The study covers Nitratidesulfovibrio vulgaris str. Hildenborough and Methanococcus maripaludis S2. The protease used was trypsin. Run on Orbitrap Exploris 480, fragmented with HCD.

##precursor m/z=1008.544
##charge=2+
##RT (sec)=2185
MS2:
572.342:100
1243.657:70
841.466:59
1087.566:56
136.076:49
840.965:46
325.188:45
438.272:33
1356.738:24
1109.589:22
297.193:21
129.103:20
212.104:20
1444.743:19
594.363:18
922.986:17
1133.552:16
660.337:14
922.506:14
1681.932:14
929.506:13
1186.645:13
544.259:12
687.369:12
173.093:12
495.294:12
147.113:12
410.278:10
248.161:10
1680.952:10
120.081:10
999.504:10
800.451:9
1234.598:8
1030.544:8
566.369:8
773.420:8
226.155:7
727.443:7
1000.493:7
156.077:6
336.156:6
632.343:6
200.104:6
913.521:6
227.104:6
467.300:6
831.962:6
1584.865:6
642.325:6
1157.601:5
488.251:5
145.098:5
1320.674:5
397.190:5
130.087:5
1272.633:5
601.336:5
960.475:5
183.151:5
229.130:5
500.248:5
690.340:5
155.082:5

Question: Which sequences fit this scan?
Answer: {"TAYPGGLIGVGTELDPNLTK": "99%"}

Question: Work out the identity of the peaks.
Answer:
y1-H2O	129.10
y1-NH3	130.09
immonium Y	136.08
a2	145.10
y1	147.11
b2-H2O	155.08
b2	173.09
PN internal	212.10
y2	248.16
PNL internal	325.19
b3	336.16
PGGLI internal	438.27
PGGLIG internal	495.29
y5	572.34
a7	632.34
b7-H2O	642.33
b7	660.34
y6	687.37
b8	773.42
y7	800.45
y17-H2O(2+)	831.96
y17(2+)	840.97
y17(2+) iso1	841.47
y18(2+)	922.51
b10	929.51
y9	1030.54
y11	1186.65
y12	1243.66
y13	1356.74
b15	1444.74

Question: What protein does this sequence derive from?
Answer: Translation initiation factor 2 subunit gamma (eif2g, Q6LXY6, Methanococcus maripaludis), residues 285 to 304.

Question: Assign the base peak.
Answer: m/z 572.342 is labelled y5, which refers to the last 5 residues (PNLTK), charge 1+.

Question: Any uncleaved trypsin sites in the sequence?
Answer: It has none.

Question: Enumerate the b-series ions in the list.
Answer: b2, b3, b7, b8, b10 and b15.